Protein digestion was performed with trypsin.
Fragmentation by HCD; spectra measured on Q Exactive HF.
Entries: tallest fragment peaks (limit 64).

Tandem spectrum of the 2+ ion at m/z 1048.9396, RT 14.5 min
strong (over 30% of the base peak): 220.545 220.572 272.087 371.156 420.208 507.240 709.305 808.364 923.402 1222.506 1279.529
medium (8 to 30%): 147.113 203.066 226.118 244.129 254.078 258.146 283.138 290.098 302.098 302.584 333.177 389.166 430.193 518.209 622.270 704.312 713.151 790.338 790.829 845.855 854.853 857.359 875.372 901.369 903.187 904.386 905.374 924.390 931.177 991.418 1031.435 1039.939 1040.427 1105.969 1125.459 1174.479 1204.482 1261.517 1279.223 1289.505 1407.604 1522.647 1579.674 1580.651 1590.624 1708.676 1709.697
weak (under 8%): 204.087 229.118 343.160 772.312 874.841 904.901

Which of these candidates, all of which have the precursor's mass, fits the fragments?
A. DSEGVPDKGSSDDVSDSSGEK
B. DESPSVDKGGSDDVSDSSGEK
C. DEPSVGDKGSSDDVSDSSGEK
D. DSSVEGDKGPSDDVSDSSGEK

Choice D, DSSVEGDKGPSDDVSDSSGEK.

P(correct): 0.99
Peak assignments: 147.113 [y1], 203.066 [b2], 229.118 [int. VE], 244.129 [int. DK], 258.146 [y2-H2O], 272.087 [b3-H2O], 290.098 [b3], 302.098 [int. EGD], 333.177 [y3], 371.156 [b4-H2O], 389.166 [b4], 420.208 [y4], 430.193 [int. EGDK], 507.240 [y5], 518.209 [b5], 622.270 [y6], 704.312 [y14++], 709.305 [y7], 790.338 [y16++], 808.364 [y8], 845.855 [y17-H2O++], 854.853 [y17++], 857.359 [b9-H2O], 875.372 [b9], 904.386 [y18++], 905.374 [y9-H2O], 923.402 [y9], 991.418 [y20++], 1039.939 [prec-H2O++], 1040.427 [prec-NH3++], 1125.459 [y11], 1174.479 [b12], 1204.482 [y12-H2O], 1222.506 [y12], 1261.517 [y13-H2O], 1279.529 [y13], 1289.505 [b13], 1407.604 [y14], 1522.647 [y15], 1579.674 [y16], 1590.624 [b16]